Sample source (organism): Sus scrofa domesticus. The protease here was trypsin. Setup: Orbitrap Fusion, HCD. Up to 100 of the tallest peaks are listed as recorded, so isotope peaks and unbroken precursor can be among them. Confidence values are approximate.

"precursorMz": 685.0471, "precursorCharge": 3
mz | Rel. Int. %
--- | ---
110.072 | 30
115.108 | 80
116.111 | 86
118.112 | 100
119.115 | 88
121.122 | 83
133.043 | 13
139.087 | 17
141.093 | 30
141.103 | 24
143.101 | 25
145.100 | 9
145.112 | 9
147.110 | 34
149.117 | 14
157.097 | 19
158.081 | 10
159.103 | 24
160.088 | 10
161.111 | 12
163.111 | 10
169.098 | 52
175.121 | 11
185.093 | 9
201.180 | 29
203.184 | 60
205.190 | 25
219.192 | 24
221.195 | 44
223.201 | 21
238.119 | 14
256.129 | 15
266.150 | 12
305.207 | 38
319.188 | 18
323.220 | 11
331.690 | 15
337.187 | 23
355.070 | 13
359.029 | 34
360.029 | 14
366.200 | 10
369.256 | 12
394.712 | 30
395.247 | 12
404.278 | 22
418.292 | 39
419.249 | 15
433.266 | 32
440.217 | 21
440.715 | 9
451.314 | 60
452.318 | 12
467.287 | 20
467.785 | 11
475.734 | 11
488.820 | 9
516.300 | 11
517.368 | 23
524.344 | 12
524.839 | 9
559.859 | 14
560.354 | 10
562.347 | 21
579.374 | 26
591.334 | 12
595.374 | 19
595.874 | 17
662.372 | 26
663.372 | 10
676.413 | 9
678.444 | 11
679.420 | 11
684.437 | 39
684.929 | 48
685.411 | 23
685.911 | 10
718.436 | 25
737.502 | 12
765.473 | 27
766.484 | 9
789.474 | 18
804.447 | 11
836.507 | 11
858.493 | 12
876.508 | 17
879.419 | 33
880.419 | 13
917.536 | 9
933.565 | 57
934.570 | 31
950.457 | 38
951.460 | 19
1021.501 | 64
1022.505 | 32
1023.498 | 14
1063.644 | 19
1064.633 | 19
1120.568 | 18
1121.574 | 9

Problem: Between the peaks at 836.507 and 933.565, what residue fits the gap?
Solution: Gap: 97.058 | Match: proline (P) | Residue mass: 97.053

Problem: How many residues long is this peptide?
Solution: Peptide length = 15 residues.

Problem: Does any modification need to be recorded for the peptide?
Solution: Yes, report an iTRAQ 8-plex tag on the N-terminus, carbamidomethylation on C5 and an iTRAQ 8-plex tag on K15.

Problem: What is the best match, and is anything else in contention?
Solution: (+304.21)-QTGAC(+57.02)GAAVPASVQK(+304.21)
Probability: 0.99

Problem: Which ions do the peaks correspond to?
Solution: tag reporter 115.108, tag reporter 116.111, tag reporter 118.112, tag reporter 119.115, tag reporter 121.122, imm C(cam) 133.043, internal-PAS-H2O 238.119, internal-PAS 256.129, b1 433.266, y1 451.314, y1 isotope 452.318, y6++ 467.287, y6++ isotope 467.785, b2-H2O 516.300, y2-NH3 562.347, y2 579.374, b3 591.334, b4 662.372, b4 isotope 663.372, y3 678.444, y4 765.473, y5 836.507, b6 879.419, b6 isotope 880.419, y6 933.565, y6 isotope 934.570, b7 950.457, b7 isotope 951.460, b8 1021.501, b8 isotope 1022.505, b9 1120.568, b9 isotope 1121.574

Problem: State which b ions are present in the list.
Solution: b1, b3, b4, b6, b7, b8 and b9.

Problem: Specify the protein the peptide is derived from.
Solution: Aminoacyl tRNA synthase complex-interacting multifunctional protein 2 (AIMP2, A0A8D1YYQ5), residues 286 to 300.